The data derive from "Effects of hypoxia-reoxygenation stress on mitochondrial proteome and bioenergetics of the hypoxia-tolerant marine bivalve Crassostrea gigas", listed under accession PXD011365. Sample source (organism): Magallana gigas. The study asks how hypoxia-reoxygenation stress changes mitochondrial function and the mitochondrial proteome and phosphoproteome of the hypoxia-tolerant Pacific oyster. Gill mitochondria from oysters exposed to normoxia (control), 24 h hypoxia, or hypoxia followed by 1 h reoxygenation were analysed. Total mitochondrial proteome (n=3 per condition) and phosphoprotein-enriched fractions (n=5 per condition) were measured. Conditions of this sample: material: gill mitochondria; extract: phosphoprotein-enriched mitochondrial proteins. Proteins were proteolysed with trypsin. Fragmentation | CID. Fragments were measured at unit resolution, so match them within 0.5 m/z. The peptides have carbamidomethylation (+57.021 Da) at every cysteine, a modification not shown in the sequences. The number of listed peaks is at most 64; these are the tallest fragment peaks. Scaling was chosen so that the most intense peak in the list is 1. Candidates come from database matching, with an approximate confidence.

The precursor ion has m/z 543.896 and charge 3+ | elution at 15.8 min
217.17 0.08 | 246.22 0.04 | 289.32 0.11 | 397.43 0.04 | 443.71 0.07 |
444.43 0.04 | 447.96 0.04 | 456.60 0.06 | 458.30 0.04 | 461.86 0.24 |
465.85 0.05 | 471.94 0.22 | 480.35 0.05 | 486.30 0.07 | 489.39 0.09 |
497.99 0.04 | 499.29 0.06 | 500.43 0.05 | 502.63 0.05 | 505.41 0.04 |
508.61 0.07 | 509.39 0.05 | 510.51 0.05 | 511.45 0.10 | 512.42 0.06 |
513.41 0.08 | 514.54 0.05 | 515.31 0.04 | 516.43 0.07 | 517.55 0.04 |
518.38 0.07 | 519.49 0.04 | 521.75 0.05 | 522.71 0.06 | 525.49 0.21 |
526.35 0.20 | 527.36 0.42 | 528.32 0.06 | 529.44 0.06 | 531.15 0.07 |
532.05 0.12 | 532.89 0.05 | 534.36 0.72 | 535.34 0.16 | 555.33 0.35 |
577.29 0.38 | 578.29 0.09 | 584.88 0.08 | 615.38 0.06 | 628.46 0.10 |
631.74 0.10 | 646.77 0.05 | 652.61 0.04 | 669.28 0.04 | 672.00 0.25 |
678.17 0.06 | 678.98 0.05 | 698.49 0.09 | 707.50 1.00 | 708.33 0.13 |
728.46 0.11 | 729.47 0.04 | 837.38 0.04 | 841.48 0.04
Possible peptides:
1) SEASSHGHEMPMSSR (firm, 99%)
Calculated mass: 1628.6671 Da; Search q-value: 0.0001; Order not fixed by the main ion series: S1-E2, H6-H8, M12-S14
Identified fragments:
217.17 0.08 b(2) | 246.22 0.04 ? | 289.32 0.11 y(5) 2+ | 397.43 0.04 ? | 443.71 0.07 ? |
444.43 0.04 ? | 447.96 0.04 ? | 456.60 0.06 ? | 458.30 0.04 ? | 461.86 0.24 b(9) 2+ |
465.85 0.05 ? | 471.94 0.22 y(13) 3+ | 480.35 0.05 y(4) | 486.30 0.07 ? | 489.39 0.09 ? |
497.99 0.04 ? | 499.29 0.06 ? | 500.43 0.05 ? | 502.63 0.05 ? | 505.41 0.04 ? |
508.61 0.07 ? | 509.39 0.05 ? | 510.51 0.05 ? | 511.45 0.10 ? | 512.42 0.06 ? |
513.41 0.08 ? | 514.54 0.05 ? | 515.31 0.04 ? | 516.43 0.07 ? | 517.55 0.04 ? |
518.38 0.07 ? | 519.49 0.04 ? | 521.75 0.05 ? | 522.71 0.06 ? | 525.49 0.21 ? |
526.35 0.20 ? | 527.36 0.42 b(10) 2+ | 528.32 0.06 ? | 529.44 0.06 ? | 531.15 0.07 ? |
532.05 0.12 ? | 532.89 0.05 ? | 534.36 0.72 ? | 535.34 0.16 ? | 555.33 0.35 ? |
577.29 0.38 y(5) | 578.29 0.09 y(5) M+1 | 584.88 0.08 y(10) 2+ | 615.38 0.06 ? | 628.46 0.10 y(11) 2+ |
631.74 0.10 ? | 646.77 0.05 ? | 652.61 0.04 ? | 669.28 0.04 ? | 672.00 0.25 y(12) 2+ |
678.17 0.06 ? | 678.98 0.05 ? | 698.49 0.09 y(13)-H2O 2+ | 707.50 1.00 y(13) 2+ | 708.33 0.13 ? |
728.46 0.11 b(14) 2+ | 729.47 0.04 ? | 837.38 0.04 y(7) | 841.48 0.04 ?